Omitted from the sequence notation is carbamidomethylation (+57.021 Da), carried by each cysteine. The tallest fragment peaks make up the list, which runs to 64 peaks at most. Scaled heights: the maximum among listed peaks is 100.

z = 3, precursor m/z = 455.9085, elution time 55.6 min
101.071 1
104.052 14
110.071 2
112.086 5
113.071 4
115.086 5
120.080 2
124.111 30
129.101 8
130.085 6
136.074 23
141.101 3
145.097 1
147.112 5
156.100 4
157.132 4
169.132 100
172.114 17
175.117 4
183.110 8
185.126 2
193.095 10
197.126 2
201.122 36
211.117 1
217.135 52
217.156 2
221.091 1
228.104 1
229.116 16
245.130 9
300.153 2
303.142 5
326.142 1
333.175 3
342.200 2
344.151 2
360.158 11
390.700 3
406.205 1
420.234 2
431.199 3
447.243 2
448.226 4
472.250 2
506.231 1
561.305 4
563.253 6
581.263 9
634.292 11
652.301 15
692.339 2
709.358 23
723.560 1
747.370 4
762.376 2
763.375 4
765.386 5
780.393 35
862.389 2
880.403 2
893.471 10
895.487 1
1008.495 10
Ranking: {"LMLDIAGYRADK": "99%"}
Modifications: none
Formula: C60H100N16O18S
Theoretical neutral mass: 1364.7122 Da
Precursor mass error: -6.3 ppm
Intensity explained: 42%
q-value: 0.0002
From protein: Jag (jag, Q7BUY9)
Protein positions: 97-108
Taxon: Streptomyces coelicolor
Stretches of unproven order: L1-M2, G7-R9, A10-D11
Peaks accounted for: 147.112 is y(1); 333.175 is y(3); 709.358 is y(6); 780.393 is y(7); 390.700 is y(7)^2; 893.471 is y(8); 447.243 is y(8)^2; 1008.495 is y(9); 245.130 is b(2); 129.101 is y(1)-H2O; 130.085 is y(1)-NH3; 472.250 is y(4)-NH3; 692.339 is y(6)-NH3; 762.376 is y(7)-H2O; 763.375 is y(7)-NH3; 217.135 is a(2); 300.153 is int(DIA); 342.200 is int(LDI); 360.158 is int(MLD); 448.226 is int(AGYR); 506.231 is int(YRAD); 104.052 is immonium M; 112.086 is immonium R-NH3; 136.074 is immonium Y

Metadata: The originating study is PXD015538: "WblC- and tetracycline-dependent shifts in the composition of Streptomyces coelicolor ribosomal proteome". The specimen is from Streptomyces coelicolor A3(2). The sample: strain: A3(2); material: 70S ribosome fraction; genotype: wild type; treatment: untreated. The protein sample was treated with trypsin for digestion. Instrument used: Q Exactive. Fragmentation used: HCD.